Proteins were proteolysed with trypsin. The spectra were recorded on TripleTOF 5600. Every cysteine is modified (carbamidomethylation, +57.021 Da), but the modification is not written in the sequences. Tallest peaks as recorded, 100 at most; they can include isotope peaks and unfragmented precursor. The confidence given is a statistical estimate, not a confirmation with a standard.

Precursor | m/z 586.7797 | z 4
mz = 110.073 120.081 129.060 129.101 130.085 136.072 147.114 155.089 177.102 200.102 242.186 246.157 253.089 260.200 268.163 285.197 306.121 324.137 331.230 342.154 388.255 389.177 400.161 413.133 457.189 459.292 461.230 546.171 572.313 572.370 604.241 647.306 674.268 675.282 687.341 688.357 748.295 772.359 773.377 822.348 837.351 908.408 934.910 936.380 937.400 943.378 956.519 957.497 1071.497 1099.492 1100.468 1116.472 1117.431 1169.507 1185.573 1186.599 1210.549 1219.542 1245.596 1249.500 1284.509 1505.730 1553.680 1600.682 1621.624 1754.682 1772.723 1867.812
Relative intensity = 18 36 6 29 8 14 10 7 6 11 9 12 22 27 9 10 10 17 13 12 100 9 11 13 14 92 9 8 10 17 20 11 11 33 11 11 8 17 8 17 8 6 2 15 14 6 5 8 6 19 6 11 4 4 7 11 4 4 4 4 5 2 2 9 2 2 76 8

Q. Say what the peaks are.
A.
mz,ion
110.07,imm(H)
120.08,imm(F)
129.10,y_1-H2O
130.09,y_1-NH3
147.11,y_1
177.10,a_2
200.10,internal-AGA
242.19,y_2-H2O
260.20,y_2
331.23,y_3
342.15,internal-GFH
388.26,y_4
400.16,internal-FHD
459.29,y_5
572.37,y_6
604.24,b_5
675.28,b_6
822.35,b_7
908.41,a_8
934.91,b_16-NH3^2+
936.38,b_8
1099.49,b_20^2+
1210.55,b_10-NH3
1505.73,y_14-NH3
1600.68,b_13
1754.68,b_15-H2O
1772.72,b_15
1867.81,b_16-H2O

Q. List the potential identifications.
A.
- FGFHDAFNYKEEDGDLAGALK (confidence 98%)

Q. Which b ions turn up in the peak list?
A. b5, b6, b7, b8, b13, b15 and b20.

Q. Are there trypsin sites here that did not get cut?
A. Missed sites: 1, after K10.

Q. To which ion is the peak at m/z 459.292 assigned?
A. At m/z 459.292: y_5, corresponding to the last 5 residues (AGALK), charge 1+.